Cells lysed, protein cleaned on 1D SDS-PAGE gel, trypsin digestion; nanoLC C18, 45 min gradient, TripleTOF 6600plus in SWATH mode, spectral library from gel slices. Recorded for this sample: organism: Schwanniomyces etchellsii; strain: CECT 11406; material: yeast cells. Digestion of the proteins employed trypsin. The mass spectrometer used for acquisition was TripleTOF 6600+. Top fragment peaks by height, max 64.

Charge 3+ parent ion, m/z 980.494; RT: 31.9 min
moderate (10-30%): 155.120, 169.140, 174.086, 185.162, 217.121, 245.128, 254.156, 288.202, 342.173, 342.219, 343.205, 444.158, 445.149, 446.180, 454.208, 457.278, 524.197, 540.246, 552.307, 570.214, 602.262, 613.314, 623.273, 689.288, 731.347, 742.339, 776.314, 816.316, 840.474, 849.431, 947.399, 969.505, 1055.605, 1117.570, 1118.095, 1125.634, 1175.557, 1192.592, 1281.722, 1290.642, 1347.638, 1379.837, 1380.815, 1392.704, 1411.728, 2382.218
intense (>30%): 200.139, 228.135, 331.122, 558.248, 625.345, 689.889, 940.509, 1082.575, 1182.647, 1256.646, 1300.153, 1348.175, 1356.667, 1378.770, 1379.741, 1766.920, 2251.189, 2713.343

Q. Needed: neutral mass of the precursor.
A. Mass (neutral) 2938.460 Da, computed as (m/z − 1.00728) × 3.

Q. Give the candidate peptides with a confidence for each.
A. NINSEMSGNIIDLC(+57.02)PVGALTSKPYAFK 99%

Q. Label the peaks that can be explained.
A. a2 at 200.139; y11 at 1182.647; b2 at 228.135; y13 at 1378.770; y20++ at 1082.575; y13++ at 689.889; y25++ at 1356.667; y21 at 2251.189; y16 at 1766.920; int NSE at 331.122; y17++ at 940.509; b5 at 558.248; y5 at 625.345; y25-NH3++ at 1348.175; y10 at 1125.634; y22 at 2382.218; b8-NH3 at 816.316; y7 at 840.474; b7 at 776.314; b9 at 947.399; y21-NH3++ at 1117.570; y12 at 1281.722; y24-H2O++ at 1290.642; b3 at 342.173; b5-H2O at 540.246; b6 at 689.288

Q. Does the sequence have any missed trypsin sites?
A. It has none.

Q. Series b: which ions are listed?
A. b2, b3, b5, b6, b7 and b9.

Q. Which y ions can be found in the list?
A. y5, y7, y10, y11, y12, y13, y16, y17, y20, y21, y22 and y25.

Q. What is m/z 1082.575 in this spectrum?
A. At m/z 1082.575 the ion is y20++, which denotes the last 20 residues (GNIIDLCPVGALTSKPYAFK), charge 2+.